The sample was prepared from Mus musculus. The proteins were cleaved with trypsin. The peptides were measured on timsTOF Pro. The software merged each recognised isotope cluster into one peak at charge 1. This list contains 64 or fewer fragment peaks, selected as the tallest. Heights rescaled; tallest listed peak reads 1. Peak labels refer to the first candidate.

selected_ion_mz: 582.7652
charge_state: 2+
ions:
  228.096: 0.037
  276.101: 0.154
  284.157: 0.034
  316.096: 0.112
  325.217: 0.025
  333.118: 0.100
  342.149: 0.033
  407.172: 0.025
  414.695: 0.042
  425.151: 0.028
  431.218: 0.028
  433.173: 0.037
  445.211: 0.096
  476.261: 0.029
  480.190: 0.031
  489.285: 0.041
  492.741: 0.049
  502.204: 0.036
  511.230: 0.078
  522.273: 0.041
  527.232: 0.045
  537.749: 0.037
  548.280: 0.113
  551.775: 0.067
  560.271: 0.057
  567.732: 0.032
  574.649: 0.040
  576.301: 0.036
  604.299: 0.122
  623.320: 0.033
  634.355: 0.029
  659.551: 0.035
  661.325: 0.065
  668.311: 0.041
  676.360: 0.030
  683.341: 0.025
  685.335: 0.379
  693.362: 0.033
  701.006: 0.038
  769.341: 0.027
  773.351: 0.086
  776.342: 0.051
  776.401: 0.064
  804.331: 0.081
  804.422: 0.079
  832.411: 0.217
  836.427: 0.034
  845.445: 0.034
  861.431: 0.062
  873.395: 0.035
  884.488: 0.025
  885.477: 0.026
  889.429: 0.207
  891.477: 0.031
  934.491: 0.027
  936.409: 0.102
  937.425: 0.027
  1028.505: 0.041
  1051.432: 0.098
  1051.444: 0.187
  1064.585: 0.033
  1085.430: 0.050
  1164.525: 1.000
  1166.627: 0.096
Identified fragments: {"y2": 276.101, "y3": 333.118, "y4": 480.190, "y6": 773.351, "y7": 936.409, "y8": 1051.444, "b4": 548.280, "b5": 685.335, "b6": 832.411, "b7": 889.429, "b7^2+": 445.211, "b5-NH3": 668.311, "a7": 861.431, "precursor": 1164.525, "internal YRHF": 604.299}
Top candidate: IDYRHFGPC[Carbamidomethyl]
Confidence: secure, 99%
PTMs: carbamidomethylation on C9; Molecular formula: C52H73N15O14S; Error: -2.0 ppm; Cleavages seen: 7 of 8; From protein: Serine protease inhibitor Kazal-type 10 (Spink10, Q8CAC8); Protein's organism: Mus musculus